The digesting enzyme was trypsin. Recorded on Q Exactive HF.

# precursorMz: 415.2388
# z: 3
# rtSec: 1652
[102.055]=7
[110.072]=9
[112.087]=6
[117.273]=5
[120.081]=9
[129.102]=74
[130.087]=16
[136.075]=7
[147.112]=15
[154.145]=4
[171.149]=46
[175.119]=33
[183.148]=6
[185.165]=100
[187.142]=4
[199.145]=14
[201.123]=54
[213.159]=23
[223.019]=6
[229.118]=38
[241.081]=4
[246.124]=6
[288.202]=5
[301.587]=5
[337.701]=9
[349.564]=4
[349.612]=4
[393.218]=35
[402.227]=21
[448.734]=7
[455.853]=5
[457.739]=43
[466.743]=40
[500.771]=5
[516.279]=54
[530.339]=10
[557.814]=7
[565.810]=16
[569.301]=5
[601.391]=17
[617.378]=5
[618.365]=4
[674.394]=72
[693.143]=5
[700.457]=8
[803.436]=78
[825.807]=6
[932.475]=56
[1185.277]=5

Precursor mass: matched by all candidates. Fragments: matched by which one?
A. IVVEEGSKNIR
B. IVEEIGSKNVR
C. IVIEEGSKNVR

A, that is, IVVEEGSKNIR. A count of matched b and y ions gives 13 for A, 4 for B and 4 for C.

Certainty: 99%
Marked peaks: 175.119 (y1) | 288.202 (y2) | 530.339 (y4) | 617.378 (y5) | 674.394 (y6) | 337.701 (y6^2) | 803.436 (y7) | 402.227 (y7^2) | 932.475 (y8) | 466.743 (y8^2) | 516.279 (y9^2) | 565.810 (y10^2) | 213.159 (b2) | 393.218 (y7-H2O^2) | 457.739 (y8-H2O^2) | 185.165 (a2) | 171.149 (internal VV-CO) | 199.145 (internal VV) | 201.123 (internal VE-CO) | 229.118 (internal VE) | 102.055 (Imm-E) | 112.087 (Imm-R-NH3)